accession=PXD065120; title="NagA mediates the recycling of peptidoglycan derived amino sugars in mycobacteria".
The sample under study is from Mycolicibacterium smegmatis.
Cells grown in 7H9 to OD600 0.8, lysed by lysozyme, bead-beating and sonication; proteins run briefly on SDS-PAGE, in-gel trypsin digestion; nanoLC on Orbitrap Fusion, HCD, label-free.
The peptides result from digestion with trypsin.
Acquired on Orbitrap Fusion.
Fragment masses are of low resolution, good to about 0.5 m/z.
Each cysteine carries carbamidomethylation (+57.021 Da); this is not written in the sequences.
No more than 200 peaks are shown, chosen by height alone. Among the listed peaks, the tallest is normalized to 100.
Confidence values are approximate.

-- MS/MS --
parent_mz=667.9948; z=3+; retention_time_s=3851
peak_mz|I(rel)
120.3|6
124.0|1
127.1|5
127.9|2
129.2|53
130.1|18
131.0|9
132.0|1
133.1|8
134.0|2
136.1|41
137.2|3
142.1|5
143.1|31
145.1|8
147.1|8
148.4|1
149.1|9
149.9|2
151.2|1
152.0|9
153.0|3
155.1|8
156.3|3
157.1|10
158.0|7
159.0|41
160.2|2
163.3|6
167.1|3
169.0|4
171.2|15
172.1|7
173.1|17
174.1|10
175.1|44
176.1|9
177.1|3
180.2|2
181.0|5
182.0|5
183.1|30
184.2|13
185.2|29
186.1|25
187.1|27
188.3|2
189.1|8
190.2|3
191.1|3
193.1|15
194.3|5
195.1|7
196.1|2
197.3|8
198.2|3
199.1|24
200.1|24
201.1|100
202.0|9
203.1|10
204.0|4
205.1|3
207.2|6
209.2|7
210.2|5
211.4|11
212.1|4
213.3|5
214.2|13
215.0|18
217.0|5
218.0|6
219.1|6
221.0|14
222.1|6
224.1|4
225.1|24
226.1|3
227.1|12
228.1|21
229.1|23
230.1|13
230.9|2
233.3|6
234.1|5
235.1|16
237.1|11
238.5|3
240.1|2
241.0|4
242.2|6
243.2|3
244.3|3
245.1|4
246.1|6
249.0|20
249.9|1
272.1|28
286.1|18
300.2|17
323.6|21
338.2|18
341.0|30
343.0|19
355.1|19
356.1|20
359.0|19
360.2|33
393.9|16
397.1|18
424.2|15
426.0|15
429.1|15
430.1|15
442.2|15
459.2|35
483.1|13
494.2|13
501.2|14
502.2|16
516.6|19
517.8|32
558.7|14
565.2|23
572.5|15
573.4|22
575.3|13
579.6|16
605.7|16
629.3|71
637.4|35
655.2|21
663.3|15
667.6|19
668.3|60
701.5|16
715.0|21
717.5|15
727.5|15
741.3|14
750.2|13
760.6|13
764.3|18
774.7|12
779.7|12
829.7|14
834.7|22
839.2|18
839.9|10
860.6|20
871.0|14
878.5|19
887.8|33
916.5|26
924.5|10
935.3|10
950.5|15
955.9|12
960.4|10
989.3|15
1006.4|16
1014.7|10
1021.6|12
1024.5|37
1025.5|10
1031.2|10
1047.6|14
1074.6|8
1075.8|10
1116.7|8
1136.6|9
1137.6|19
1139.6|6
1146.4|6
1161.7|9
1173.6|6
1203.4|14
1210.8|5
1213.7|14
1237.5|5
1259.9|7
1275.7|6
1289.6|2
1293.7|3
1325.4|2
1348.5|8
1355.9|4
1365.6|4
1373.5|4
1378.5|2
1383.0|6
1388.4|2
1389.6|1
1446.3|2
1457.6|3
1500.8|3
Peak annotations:
- y1 +R, 175.1
- y2 +A, 246.1
- y3^2 +A, 159.0
- y5 +AA, 459.2
- y6 +L, 572.5
- y7 +G, 629.3
- y8 +M, 760.6
- y10 +TY, 1024.5
- y11 +L, 1137.6
- y16^2, 839.2
- y17^2 +P, 887.8
- b2 +EV, 229.1
- b12, 1373.5
- y1-18, 157.1
- y5-17, 442.2
- b5-18, 494.2
- a2, 201.1
- y2-18 or b4^2, 228.1
- immonium Y, 136.1
- y10 13C, 1025.5
Proposed peptide: EVPEGTDHLTYMGLAAAAR (high)
Mass error: -0.0 ppm | Source protein: NADH ubiquinone oxidoreductase 20 kDa subunit (MSMEI_2206, I7G634) | Residues: 291-309 | Species: Mycolicibacterium smegmatis | Order taken from the database: E1-V2, E4-H8, T10-Y11